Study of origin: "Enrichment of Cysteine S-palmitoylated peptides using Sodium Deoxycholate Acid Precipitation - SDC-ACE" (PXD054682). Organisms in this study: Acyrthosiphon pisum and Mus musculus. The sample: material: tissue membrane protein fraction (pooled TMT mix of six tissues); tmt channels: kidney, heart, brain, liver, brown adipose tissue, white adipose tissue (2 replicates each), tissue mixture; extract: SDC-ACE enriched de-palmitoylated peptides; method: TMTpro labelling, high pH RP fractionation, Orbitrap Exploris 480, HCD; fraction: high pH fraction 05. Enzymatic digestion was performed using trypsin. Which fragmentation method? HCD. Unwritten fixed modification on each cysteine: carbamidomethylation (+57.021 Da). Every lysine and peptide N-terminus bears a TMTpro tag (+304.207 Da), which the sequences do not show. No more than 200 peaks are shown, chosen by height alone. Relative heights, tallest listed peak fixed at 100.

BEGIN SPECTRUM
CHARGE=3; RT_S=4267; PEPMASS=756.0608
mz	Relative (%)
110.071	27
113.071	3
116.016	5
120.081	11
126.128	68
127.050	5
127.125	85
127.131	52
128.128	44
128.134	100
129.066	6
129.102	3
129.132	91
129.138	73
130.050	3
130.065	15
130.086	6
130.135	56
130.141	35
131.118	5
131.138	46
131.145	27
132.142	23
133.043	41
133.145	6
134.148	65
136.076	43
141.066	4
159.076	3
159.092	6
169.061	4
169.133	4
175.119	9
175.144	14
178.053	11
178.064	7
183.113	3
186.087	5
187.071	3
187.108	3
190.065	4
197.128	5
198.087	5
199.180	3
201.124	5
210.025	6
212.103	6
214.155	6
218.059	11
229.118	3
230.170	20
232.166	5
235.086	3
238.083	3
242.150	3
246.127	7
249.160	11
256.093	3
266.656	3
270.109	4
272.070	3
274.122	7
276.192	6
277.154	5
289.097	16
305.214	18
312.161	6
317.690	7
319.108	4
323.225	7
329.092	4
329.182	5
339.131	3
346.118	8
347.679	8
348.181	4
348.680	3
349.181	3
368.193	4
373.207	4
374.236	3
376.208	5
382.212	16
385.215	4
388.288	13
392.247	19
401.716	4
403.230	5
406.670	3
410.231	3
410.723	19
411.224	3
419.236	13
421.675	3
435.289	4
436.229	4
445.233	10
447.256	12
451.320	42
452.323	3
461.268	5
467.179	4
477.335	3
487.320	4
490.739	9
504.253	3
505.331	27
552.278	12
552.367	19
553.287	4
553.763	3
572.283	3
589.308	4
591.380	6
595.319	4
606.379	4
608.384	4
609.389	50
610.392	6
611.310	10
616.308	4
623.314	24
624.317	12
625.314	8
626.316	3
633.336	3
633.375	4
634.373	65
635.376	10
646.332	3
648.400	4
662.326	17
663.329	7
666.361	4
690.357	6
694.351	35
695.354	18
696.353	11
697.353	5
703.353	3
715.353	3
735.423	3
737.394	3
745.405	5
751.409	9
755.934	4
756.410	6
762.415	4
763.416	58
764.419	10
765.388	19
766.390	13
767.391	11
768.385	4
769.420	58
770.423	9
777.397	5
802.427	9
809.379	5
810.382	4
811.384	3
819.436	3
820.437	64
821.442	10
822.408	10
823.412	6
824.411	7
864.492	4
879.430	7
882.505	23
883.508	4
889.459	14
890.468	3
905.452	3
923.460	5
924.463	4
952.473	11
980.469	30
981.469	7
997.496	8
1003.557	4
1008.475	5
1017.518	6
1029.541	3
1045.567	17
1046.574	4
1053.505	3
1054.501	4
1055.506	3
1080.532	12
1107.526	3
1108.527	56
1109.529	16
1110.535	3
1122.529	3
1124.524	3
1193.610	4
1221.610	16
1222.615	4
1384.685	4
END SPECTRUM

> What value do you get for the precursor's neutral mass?
2265.161 Da = 3 × (m/z − 1.00728).

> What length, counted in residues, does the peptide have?
A total of 14 residues.

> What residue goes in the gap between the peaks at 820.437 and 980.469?
Observed difference: 160.032. Matching residue: cysteine (C) with carbamidomethylation. Residue mass: 160.031.

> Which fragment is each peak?
451.320 = y1; 552.367 = y2; 609.389 = y3; 769.420 = y4; 385.215 = y4^2; 882.505 = y5; 1045.567 = y6; 392.247 = b1; 505.331 = b2; 634.373 = b3; 763.416 = b4; 820.437 = b5; 980.469 = b6; 1108.527 = b7; 1221.610 = b8; 1384.685 = b9; 591.380 = y3-H2O; 751.409 = y4-H2O; 376.208 = y4-H2O^2; 864.492 = y5-H2O; 487.320 = b2-H2O; 745.405 = b4-H2O; 802.427 = b5-H2O; 477.335 = a2; 606.379 = a3; 735.423 = a4; 952.473 = a6; 1080.532 = a7; 1193.610 = a8; 141.066 = int GT-H2O; 159.076 = int GT; 169.061 = int EG-H2O; 187.071 = int EG; 190.065 = int GC-CO; 214.155 = int QI-CO; 218.059 = int GC; 242.150 = int QI; 246.127 = int LC-CO; 249.160 = int IY-CO; 274.122 = int LC; 277.154 = int IY; 289.097 = int CQ; 319.108 = int CGT; 346.118 = int GCQ; 133.043 = immonium C(cam); 136.076 = immonium Y; 305.214 = intact tag; 126.128 = reporter ion; 127.125 = reporter ion; 127.131 = reporter ion; 128.128 = reporter ion; 128.134 = reporter ion; 129.132 = reporter ion; 129.138 = reporter ion; 130.135 = reporter ion; 130.141 = reporter ion; 131.138 = reporter ion; 131.145 = reporter ion; 132.142 = reporter ion; 133.145 = reporter ion; 134.148 = reporter ion; 452.323 = y1 M+1; 610.392 = y3 M+1; 635.376 = b3 M+1; 764.419 = b4 M+1; 770.423 = y4 M+1; 821.442 = b5 M+1; 883.508 = y5 M+1; 981.469 = b6 M+1; 1046.574 = y6 M+1; 1109.529 = b7 M+1; 1110.535 = b7 M+2; 1222.615 = b8 M+1

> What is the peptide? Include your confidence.
SLEEGCQIYLCGTK
Certainty: near certain

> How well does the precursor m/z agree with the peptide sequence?
m/z calculated: 756.0616. Resulting error: -1.1 ppm.